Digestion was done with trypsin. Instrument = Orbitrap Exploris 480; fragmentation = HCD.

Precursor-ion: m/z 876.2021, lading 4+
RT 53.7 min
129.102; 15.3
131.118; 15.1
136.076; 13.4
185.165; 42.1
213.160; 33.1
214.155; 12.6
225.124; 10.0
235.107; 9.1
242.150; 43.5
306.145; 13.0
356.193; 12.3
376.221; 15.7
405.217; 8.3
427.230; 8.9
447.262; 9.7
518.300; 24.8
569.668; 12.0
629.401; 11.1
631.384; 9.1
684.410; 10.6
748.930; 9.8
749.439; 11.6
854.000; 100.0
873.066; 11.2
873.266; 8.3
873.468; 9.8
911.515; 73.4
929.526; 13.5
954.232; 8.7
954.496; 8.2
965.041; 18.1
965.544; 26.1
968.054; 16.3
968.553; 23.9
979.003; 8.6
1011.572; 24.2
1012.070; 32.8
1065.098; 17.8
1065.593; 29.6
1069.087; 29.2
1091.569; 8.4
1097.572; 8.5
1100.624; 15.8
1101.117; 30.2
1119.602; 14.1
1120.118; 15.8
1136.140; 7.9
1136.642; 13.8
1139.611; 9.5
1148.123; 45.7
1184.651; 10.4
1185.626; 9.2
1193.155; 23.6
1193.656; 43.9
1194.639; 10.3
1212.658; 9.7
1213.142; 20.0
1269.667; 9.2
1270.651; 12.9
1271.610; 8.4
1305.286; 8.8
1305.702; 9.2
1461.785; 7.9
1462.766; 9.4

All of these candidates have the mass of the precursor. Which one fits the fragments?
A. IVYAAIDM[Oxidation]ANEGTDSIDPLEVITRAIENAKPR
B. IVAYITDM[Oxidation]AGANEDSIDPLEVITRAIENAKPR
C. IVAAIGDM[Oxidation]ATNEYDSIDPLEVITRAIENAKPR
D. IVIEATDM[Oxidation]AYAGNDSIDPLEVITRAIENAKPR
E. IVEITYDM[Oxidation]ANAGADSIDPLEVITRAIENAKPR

Option A. Matched b and y ions per candidate: 17 for A, 10 for B, 9 for C, 9 for D and 9 for E.

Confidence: very high, 99%
Assigned peaks: 136.076 is Y immonium | 185.165 is a2 | 213.160 is b2 | 235.107 is int. YA | 306.145 is int. YAA | 376.221 is b3 | 405.217 is int. VYAA | 447.262 is b4 | 518.300 is b5 | 569.668 is y15+++ | 631.384 is b6 | 684.410 is y12++ | 748.930 is y13++ | 749.439 is y13++ isotope | 854.000 is y15++ | 911.515 is y16++ | 968.054 is y17++ | 968.553 is y17++ isotope | 1011.572 is y18++ | 1012.070 is y18++ isotope | 1069.087 is y19++ | 1119.602 is y20++ | 1139.611 is y21-NH3++ | 1148.123 is y21++ | 1212.658 is y22++ | 1269.667 is y23++